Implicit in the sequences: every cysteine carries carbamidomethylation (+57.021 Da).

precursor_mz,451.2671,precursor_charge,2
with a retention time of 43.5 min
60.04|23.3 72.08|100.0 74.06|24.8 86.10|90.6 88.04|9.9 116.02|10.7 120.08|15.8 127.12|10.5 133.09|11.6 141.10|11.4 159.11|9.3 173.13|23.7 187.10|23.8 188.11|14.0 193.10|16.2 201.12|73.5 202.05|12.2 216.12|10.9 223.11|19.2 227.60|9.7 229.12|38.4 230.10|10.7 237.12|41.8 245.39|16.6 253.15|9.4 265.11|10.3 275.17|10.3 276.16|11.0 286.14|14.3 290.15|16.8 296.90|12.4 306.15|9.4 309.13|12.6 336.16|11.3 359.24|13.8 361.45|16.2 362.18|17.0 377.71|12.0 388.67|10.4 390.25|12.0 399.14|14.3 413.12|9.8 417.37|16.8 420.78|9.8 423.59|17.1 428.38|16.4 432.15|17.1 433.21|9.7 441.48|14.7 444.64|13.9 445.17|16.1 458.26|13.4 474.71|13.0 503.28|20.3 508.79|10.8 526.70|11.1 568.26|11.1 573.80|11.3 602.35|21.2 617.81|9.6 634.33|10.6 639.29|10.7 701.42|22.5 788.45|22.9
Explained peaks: 275.17 (y3), 503.28 (y5), 602.35 (y6), 701.42 (y7), 788.45 (y8), 201.12 (b2), 173.13 (a2), 286.14 (int IDG), 72.08 (immonium V), 86.10 (immonium L/I)
Peptide: LSVVIDGAK
Match confidence: probable, 90%
Modified residues: none
Explained intensity: 34%
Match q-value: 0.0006
Taxon: Haloferax mediterranei
Neutral mass: 900.520 Da
Order not shown by the fragments: I5-D6, G7-K9

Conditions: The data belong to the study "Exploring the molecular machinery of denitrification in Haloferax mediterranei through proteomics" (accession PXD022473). The origin of the sample is Haloferax mediterranei ATCC 33500. The digestion used trypsin. Peptide fragmentation: CID.